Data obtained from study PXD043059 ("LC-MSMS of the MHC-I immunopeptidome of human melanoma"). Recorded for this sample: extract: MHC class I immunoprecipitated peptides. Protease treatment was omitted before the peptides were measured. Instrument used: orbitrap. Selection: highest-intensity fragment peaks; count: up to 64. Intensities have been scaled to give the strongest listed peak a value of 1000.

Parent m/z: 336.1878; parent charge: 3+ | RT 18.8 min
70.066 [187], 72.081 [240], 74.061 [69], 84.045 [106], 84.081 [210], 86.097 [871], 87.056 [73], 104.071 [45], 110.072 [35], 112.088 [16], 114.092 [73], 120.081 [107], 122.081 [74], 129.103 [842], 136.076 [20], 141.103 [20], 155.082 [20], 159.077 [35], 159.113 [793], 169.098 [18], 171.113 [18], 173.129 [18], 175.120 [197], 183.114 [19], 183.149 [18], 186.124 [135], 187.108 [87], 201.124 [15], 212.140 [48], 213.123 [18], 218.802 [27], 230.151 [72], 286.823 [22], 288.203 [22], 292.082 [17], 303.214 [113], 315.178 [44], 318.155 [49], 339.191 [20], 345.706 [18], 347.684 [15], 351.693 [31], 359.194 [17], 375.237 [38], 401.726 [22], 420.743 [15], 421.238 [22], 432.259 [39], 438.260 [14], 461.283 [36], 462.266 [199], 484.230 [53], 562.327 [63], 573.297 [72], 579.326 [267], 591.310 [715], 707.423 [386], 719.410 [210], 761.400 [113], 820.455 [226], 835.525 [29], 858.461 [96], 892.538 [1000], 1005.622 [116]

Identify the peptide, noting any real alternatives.
SVTKESSLR
P(correct): 0.90

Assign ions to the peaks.
72.081 is immonium V; 74.061 is immonium T; 84.045 is immonium E-H2O; 84.081 is immonium K-NH3; 86.097 is immonium L/I; 112.088 is immonium R-NH3; 159.113 is a2+; 169.098 is b2-H2O+; 173.129 is int. VT-CO; 175.120 is y1+; 183.114 is int. VT-H2O; 187.108 is b2+; 201.124 is int. VT; 212.140 is int. TK-H2O; 230.151 is int. TK; 288.203 is y2+; 351.693 is y6-NH3++; 359.194 is int. TKE; 375.237 is y3+; 401.726 is y7-H2O++; 462.266 is y4+; 573.297 is y5-H2O+; 591.310 is y5+; 719.410 is y6+; 820.455 is y7+

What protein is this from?
A-kinase anchor protein 9 (AKAP9, Q99996), residues 1077 to 1085.

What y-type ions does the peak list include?
y1, y2, y3, y4, y5, y6 and y7.

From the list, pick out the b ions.
b2.

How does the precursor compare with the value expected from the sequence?
The calculated m/z is 336.1891, so the error is -3.9 ppm.